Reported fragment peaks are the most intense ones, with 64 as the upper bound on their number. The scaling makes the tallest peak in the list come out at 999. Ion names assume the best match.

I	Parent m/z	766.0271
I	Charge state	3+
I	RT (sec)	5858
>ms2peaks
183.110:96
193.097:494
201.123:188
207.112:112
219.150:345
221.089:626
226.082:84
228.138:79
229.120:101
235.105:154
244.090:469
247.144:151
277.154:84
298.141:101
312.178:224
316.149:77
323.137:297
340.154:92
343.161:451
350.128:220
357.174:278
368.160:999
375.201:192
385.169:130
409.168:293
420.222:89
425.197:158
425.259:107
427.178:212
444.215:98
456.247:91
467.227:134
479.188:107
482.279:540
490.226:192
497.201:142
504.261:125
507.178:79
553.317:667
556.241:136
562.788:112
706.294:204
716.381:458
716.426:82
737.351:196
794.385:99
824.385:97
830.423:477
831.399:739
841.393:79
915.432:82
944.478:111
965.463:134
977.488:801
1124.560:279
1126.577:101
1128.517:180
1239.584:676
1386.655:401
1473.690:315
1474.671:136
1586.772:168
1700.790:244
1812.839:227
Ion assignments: y2+ at 312.178; y3+ at 425.259; y4+ at 482.279; y5+ at 553.317; y6+ at 716.381; y7+ at 830.423; y8+ at 977.488; y9+ at 1124.560; y9++ at 562.788; y10+ at 1239.584; y11+ at 1386.655; y12+ at 1473.690; y12++ at 737.351; y13+ at 1586.772; y15++ at 915.432; b2+ at 221.089; b3+ at 368.160; b4+ at 467.227; y15-NH3+ at 1812.839; a2+ at 193.097; int IS at 201.123; int SF-CO at 207.112; int FV-CO at 219.150; int SF at 235.105; int QD at 244.090; int FV at 247.144; int DIS-H2O at 298.141; int DIS at 316.149; int VQD at 343.161; int QDI at 357.174; int FVQ at 375.201; int VQDI at 456.247; int FVQD at 490.226; int SFDF at 497.201
Candidate: GYFVQDISFDFFNYAGLHR (very strong, 99%)
Mods: none
Elemental formula: C110H146N26O29
Precursor error: -6.7 ppm
Explained intensity: 70%
Protein: Beta-glucuronidase (Gusb, P06760)

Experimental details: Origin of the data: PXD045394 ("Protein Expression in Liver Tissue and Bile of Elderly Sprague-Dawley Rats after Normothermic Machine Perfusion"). This one is from Rattus norvegicus. The study asks how donor age affects liver graft quality during normothermic ex vivo machine perfusion. Livers from 3- and 12-month-old rats were either perfused for 6 hours at 37 °C or kept in static cold storage as reference (6 per group). Liver tissue and bile after perfusion were analysed by label-free proteomics. The sample: strain: Sprague-Dawley; material: liver tissue. Proteins were subjected to digestion with trypsin. Mass spectrometer: impact II.